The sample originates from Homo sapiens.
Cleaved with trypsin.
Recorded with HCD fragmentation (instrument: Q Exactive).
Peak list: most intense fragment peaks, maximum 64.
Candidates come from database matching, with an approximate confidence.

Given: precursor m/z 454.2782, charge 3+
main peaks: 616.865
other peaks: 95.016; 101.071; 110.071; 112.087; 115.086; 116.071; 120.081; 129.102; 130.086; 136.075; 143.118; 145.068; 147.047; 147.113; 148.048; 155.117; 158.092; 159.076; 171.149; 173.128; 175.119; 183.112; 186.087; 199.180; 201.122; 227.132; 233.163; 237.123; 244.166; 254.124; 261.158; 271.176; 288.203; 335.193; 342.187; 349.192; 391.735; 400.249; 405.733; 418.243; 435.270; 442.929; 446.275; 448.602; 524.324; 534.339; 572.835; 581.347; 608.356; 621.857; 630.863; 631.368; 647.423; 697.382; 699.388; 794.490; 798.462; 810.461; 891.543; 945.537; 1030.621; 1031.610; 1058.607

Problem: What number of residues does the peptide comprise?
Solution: Residues: 11.

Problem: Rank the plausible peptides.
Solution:
  KANRPFLVFIR - 99%

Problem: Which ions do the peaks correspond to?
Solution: 112.087 -> immonium R-NH3; 120.081 -> immonium F; 158.092 -> y1-NH3; 175.119 -> y1; 183.112 -> b2-NH3; 186.087 -> internal AN; 227.132 -> b4-NH3^2; 233.163 -> internal FL-CO; 261.158 -> internal FL; 271.176 -> y2-NH3; 288.203 -> y2; 342.187 -> internal ANR; 349.192 -> b6-NH3^2; 405.733 -> b7-NH3^2; 418.243 -> y3-NH3; 435.270 -> y3; 446.275 -> y7^2; 448.602 -> prec-NH3^3; 524.324 -> y8^2; 534.339 -> y4; 572.835 -> y9-NH3^2; 581.347 -> y9^2; 608.356 -> y10-NH3^2; 616.865 -> y10^2; 647.423 -> y5; 697.382 -> b6-NH3; 794.490 -> y6; 810.461 -> b7-NH3; 891.543 -> y7; 1030.621 -> y8-NH3

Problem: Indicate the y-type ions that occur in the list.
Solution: y1, y2, y3, y4, y5, y6, y7, y8, y9 and y10.

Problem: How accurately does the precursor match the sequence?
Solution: That is an error of -0.8 ppm, since the calculated m/z is 454.2786.